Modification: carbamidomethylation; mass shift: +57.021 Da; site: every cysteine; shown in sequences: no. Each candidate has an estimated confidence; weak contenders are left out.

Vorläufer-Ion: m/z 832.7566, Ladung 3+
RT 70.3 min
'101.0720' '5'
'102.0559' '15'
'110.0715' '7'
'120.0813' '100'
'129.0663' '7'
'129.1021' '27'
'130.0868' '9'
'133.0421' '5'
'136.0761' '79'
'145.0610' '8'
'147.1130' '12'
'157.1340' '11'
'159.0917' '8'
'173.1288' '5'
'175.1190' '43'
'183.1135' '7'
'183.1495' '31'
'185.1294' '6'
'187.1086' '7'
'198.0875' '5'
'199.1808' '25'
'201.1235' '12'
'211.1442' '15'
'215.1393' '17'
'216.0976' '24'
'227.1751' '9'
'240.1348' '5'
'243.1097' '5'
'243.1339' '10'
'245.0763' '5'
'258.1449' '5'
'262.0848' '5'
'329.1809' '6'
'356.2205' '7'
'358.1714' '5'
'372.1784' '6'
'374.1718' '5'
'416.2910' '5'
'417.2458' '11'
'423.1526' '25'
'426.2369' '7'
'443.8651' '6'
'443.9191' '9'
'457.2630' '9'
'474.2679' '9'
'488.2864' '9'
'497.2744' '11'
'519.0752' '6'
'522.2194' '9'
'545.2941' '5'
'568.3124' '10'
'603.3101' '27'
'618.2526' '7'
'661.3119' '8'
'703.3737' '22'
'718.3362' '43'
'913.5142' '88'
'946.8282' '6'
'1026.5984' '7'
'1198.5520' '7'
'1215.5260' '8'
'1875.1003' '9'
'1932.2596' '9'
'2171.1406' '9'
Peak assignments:
mz,ion
101.0720,imm. Q
120.0813,imm. F
129.0663,int GA
129.1021,y1-H2O
130.0868,y1-NH3
136.0761,imm. Y
145.0610,b2
147.1130,y1
157.1340,int IA-CO
173.1288,int IS-CO
183.1135,int IS-H2O
183.1495,int LP-CO
185.1294,int IA
198.0875,int SQ-H2O
201.1235,int IS
211.1442,int LP
216.0976,int SQ
243.1097,int GAN
258.1449,y2-NH3
262.0848,int NM(ox)
329.1809,y3-NH3
358.1714,int SQAA
417.2458,y4
423.1526,b4
426.2369,int PISQ
457.2630,y9++
488.2864,y5
497.2744,int PISQA
522.2194,b5
568.3124,int PISQAA
703.3737,y7
913.5142,y9
1026.5984,y10
2171.1406,y21-H2O
Possible identities:
- SGYDVDLGANM(ox)IAFLPISQAAAQK (0.90)
PTMs: oxidation on M11
Formula: C110H174N28O36S
Calculated monoisotopic mass: 2495.2366 Da
Precursor mass error: +4.5 ppm
Bonds covered: 9 of 23
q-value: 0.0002
Measured neutral mass: 2495.248 Da
Stretches of unproven order: S1-G2, Y3-D4, D6-F14, P16-I17, S18-Q19, A21-Q23

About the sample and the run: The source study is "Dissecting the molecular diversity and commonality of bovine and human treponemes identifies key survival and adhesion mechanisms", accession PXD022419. The sample: material: cell pellet. Protease for the digest: trypsin. Instrument | Q Exactive.